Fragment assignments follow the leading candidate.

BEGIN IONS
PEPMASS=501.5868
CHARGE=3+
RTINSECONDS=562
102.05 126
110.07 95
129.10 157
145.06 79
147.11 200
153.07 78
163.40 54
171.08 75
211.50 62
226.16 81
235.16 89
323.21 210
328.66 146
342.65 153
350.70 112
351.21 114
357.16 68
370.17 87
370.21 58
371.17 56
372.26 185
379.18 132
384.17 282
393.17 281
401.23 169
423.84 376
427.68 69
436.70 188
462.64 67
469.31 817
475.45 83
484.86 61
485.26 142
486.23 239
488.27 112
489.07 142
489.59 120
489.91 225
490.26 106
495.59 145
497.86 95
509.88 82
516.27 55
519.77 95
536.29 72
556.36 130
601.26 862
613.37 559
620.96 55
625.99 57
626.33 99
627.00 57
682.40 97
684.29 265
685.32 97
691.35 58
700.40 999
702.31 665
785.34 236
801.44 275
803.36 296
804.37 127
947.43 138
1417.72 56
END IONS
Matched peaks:
147.11,y1 +K
372.26,y3 +PK
469.31,y4 +P
235.16,y4++
613.37,y6 +GS
700.40,y7 +S
350.70,y7++
801.44,y8 +T
401.23,y8++
486.23,b4
601.26,b5 +D
702.31,b6 +T
803.36,b7 +T
129.10,y1-H2O
684.29,b6-H2O
342.65,b6-H2O++
785.34,b7-H2O
393.17,b7-H2O++
436.70,b8-H2O++
145.06,internal SG
226.16,internal PK
323.21,internal PPK
102.05,immonium E
Likeliest peptide: [+42.0106]-RASEDTTSGSPPKK
How sure: firm, 99%
Modified residues: acetylation on the N-terminus | Molecular formula: C61H103N19O25 | Monoisotopic mass: 1501.7373 Da | Backbone bonds with an ion: 8 of 13 | Protein match: Apoptosis inhibitor 5 (API5, Q9BZZ5) | Position in protein: 455-468 | Observed mass: 1501.739 Da | Order not shown by the fragments: R1-E4, G9-S10, P12-K13

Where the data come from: Source species: Homo sapiens. Proteins were cut into peptides with trypsin. The fragments were produced by HCD.